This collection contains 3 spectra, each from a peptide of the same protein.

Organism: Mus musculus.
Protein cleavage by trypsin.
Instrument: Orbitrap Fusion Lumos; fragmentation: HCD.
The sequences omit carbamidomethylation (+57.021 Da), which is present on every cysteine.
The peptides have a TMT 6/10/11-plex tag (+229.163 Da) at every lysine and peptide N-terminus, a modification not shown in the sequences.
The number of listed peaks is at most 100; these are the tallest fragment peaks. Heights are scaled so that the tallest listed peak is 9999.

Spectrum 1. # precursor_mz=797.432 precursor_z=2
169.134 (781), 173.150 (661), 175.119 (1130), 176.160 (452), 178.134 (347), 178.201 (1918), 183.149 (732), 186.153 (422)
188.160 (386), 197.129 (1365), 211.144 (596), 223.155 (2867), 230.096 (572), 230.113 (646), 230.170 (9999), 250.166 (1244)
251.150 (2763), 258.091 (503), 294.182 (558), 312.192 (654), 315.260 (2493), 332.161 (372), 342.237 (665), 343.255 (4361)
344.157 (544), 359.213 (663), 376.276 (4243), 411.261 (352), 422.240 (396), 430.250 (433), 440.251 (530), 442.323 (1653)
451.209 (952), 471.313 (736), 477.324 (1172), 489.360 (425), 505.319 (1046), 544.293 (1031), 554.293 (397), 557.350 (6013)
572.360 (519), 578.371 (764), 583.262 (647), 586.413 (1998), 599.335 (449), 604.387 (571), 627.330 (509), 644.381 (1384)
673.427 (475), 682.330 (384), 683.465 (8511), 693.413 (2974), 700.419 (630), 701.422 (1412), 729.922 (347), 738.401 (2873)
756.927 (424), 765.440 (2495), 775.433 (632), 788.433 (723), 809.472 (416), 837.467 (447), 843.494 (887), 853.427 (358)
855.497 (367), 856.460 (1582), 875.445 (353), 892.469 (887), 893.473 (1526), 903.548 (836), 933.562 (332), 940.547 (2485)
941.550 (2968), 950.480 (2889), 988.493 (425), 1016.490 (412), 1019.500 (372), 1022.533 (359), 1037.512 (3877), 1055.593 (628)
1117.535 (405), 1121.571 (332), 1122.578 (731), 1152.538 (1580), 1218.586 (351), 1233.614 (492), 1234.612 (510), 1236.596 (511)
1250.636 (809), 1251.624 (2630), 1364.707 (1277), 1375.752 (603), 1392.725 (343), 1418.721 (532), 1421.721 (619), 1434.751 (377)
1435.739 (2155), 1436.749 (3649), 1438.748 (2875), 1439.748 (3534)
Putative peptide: LVDSPDCTTK
Assignment confidence: 99%
Ions assigned: tag ion = 230.170, a1 = 315.260, b1 = 343.255, y1 = 376.276, b2 = 442.323, y2 = 477.324, b3 = 557.350, y3 = 578.371, b4 = 644.381, y4 = 738.401, p-H2O²⁺ = 788.433, y5 = 853.427, b6 = 856.460, y6 = 950.480, a7 = 988.493, b7 = 1016.490, y7-H2O = 1019.500, y7 = 1037.512, b8 = 1117.535, y8 = 1152.538, b9 = 1218.586

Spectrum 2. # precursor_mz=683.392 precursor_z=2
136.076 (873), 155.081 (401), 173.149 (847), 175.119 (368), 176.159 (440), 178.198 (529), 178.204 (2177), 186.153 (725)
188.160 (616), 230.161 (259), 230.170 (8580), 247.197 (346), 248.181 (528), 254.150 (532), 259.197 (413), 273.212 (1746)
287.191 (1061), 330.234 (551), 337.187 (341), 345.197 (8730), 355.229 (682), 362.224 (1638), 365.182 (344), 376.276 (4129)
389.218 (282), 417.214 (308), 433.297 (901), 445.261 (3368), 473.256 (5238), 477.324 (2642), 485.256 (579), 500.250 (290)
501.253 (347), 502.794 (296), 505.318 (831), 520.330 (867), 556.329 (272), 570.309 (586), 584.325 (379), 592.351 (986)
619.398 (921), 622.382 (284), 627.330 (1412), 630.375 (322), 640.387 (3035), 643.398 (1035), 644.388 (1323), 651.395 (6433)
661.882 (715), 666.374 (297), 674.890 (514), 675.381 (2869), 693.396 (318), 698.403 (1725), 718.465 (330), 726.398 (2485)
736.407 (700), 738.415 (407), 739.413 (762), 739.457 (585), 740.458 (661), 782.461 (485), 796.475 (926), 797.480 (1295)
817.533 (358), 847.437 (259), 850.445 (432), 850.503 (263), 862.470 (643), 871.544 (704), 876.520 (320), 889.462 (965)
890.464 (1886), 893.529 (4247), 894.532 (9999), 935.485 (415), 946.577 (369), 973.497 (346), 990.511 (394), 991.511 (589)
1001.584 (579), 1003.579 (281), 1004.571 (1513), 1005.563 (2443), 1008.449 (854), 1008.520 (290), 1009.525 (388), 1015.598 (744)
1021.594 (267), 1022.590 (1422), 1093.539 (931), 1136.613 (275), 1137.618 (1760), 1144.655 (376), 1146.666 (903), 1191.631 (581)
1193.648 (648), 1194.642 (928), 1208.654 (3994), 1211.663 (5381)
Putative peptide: DQPGVYTK
Assignment confidence: 99%
Ions assigned: Y immonium = 136.076, tag ion = 230.170, internal PGV = 254.150, b1 = 345.197, y1 = 376.276, internal PGVY = 417.214, a2 = 445.261, b2 = 473.256, y2 = 477.324, b3 = 570.309, y3-H2O = 622.382, b4 = 627.330, y3 = 640.387, a5 = 698.403, b5 = 726.398, y4 = 739.457, y5 = 796.475, b6 = 889.462, y6 = 893.529, b7 = 990.511, y7-H2O = 1003.579, y7-NH3 = 1004.571, y7 = 1021.594

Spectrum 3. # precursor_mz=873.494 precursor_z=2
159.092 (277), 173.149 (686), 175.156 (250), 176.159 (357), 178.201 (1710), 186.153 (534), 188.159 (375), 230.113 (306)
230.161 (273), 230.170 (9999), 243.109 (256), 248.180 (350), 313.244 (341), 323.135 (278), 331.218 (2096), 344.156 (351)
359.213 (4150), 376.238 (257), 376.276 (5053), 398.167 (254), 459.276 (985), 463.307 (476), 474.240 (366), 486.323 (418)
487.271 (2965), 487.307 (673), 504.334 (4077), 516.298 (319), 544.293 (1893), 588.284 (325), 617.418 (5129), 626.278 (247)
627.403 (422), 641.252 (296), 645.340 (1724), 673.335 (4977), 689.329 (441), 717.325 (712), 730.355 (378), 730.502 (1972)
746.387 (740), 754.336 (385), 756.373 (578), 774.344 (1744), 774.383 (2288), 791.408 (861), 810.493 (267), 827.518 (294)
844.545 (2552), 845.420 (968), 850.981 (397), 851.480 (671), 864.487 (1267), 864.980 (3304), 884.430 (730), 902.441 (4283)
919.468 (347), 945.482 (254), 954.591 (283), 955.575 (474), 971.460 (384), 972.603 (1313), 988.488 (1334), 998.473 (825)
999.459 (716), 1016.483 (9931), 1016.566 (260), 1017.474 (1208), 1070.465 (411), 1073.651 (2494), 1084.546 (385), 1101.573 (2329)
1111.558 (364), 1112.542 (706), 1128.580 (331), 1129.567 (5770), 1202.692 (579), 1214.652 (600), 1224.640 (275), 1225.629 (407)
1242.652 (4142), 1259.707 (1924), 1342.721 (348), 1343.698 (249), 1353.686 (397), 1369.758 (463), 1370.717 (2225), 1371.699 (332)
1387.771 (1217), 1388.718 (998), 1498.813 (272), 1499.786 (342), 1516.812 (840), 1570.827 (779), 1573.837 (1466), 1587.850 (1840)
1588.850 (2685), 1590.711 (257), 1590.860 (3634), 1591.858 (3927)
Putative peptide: EQGETQNILQK
Assignment confidence: 99%
Ions assigned: internal TQ = 230.113, tag ion = 230.170, internal QN = 243.109, a1 = 331.218, internal TQN = 344.156, b1 = 359.213, y1 = 376.276, a2 = 459.276, y2-H2O = 486.323, b2 = 487.271, y2-NH3 = 487.307, y2 = 504.334, a3 = 516.298, b3 = 544.293, y3 = 617.418, a4 = 645.340, b4 = 673.335, y4 = 730.502, a5 = 746.387, b5-H2O = 756.373, b5 = 774.383, y5-NH3 = 827.518, y5 = 844.545, p-H2O²⁺ = 864.487, p-NH3²⁺ = 864.980, b6-H2O = 884.430, b6 = 902.441, y6-NH3 = 955.575, y6 = 972.603, a7 = 988.488, b7-H2O = 998.473, b7-NH3 = 999.459, b7 = 1016.483, y7 = 1073.651, a8 = 1101.573, b8-H2O = 1111.558, b8-NH3 = 1112.542, b8 = 1129.567, y8 = 1202.692, a9 = 1214.652, b9-H2O = 1224.640, b9-NH3 = 1225.629, b9 = 1242.652, y9 = 1259.707, a10 = 1342.721, b10-NH3 = 1353.686, y10-H2O = 1369.758, b10 = 1370.717, y10 = 1387.771

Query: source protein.
Plasma kallikrein (Klkb1, P26262).

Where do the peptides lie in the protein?
LVDSPDCTTK (377-386), EQGETQNILQK (527-537), DQPGVYTK (606-613).

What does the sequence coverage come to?
Coverage 5% (29/638 residues).